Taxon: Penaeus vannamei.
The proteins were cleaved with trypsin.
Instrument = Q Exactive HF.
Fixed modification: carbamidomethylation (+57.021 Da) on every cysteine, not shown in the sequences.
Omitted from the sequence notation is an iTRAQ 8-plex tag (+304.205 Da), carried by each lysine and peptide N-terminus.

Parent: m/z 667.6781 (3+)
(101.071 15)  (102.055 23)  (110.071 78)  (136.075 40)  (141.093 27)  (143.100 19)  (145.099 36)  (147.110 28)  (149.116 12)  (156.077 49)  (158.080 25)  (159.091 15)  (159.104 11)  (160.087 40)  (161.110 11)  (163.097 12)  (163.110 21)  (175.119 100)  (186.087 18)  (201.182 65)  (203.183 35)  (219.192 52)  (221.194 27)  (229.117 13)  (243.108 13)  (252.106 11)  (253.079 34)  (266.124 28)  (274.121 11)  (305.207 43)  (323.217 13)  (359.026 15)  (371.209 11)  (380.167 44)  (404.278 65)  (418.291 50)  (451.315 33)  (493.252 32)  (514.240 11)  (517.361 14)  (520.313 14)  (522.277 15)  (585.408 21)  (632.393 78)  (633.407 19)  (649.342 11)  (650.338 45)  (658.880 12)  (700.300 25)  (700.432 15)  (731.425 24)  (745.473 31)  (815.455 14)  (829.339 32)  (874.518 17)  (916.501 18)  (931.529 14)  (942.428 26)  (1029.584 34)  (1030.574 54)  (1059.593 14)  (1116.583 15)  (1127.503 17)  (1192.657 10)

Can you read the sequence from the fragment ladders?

The neutral mass calculated from the precursor m/z 667.6781 and charge 3+ is 2000.012 Da.

In the y series, reading runs from the C-terminus and begins at water plus a proton (19.018):
y1 156.077: +137.059 = H
y2 243.108: +87.031 = S
y4 514.240: +271.132 = a gap, perhaps D + R
y? 700.300: +186.060 = a gap, perhaps W, or A + D, or E + G
y? 829.339: +129.039 = E
y? 942.428: +113.089 = L/I
y? 1127.503: +185.075 = a gap, perhaps A + N, or G + Q
Delta mass, final y ion to intact peptide (MH+): 873.52 = a gap, not read here

b ions: N-terminus first, starting mass one proton (1.007):
b1 404.278: +403.271 = V with the terminal +304.21
b2 517.361: +113.083 = L/I
b3 632.393: +115.032 = D
b4 745.473: +113.080 = L/I
b5 874.518: +129.045 = E
b6 931.529: +57.011 = G
b7 1059.593: +128.064 = Q

What the steps support is VLDLEGQLE{186.060}{271.132}SH; they leave the rest open. I and L are not distinguished.

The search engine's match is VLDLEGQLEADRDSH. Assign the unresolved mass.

- AD: calculated 186.064, observed 186.060
- RD: calculated 271.128, observed 271.132
The peptide's calculated mass is 2000.012 Da.

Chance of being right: 99%
What each peak is: immonium Q at 101.07 | immonium E at 102.06 | immonium H at 110.07 | y1 at 156.08 | y2 at 243.11 | b1 at 404.28 | y4 at 514.24 | b2 at 517.36 | b3 at 632.39 | y6 at 700.30 | b4 at 745.47 | y7 at 829.34 | b5 at 874.52 | b6 at 931.53 | y8 at 942.43 | b7 at 1059.59 | y10 at 1127.50